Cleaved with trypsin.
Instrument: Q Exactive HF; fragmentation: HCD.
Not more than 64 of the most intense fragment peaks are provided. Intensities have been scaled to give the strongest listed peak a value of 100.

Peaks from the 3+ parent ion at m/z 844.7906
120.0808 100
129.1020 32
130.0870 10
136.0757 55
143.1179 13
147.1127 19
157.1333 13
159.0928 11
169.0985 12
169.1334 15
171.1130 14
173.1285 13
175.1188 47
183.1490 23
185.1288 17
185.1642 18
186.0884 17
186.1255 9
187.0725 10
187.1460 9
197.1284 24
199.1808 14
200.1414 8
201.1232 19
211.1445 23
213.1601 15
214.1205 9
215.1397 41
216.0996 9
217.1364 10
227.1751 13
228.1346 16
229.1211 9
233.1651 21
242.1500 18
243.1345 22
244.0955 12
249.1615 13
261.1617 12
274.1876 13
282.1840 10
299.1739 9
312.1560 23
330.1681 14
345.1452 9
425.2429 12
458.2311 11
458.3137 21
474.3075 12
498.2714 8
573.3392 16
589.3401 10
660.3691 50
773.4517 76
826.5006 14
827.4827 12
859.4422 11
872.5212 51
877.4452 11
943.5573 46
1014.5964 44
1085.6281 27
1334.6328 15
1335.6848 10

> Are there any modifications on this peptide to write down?
The answer is no.

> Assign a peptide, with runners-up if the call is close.
EISIGDYVLTGGELAAAVIADSIVR
ID confidence: firm, 99%
Other candidates: none

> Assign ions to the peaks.
136.0757 = immonium Y, 143.1179 = IG-CO internal, 157.1333 = LA-CO internal, 171.1130 = IG internal, 173.1285 = IS-CO internal, 175.1188 = y(1), 185.1288 = LA internal, 185.1642 = VL-CO internal, 187.0725 = GE internal, 201.1232 = IS internal, 213.1601 = VL internal, 214.1205 = AAA internal, 215.1397 = a(2), 216.0996 = TGG internal, 242.1500 = AAV internal, 243.1345 = b(2), 244.0955 = GGE internal, 274.1876 = y(2), 312.1560 = b(3)-H2O, 330.1681 = b(3), 425.2429 = b(4)-H2O, 474.3075 = y(4), 589.3401 = y(5), 660.3691 = y(6), 773.4517 = y(7), 872.5212 = y(8), 943.5573 = y(9), 1014.5964 = y(10), 1085.6281 = y(11), 1334.6328 = b(13)

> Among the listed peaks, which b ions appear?
b2, b3 and b13.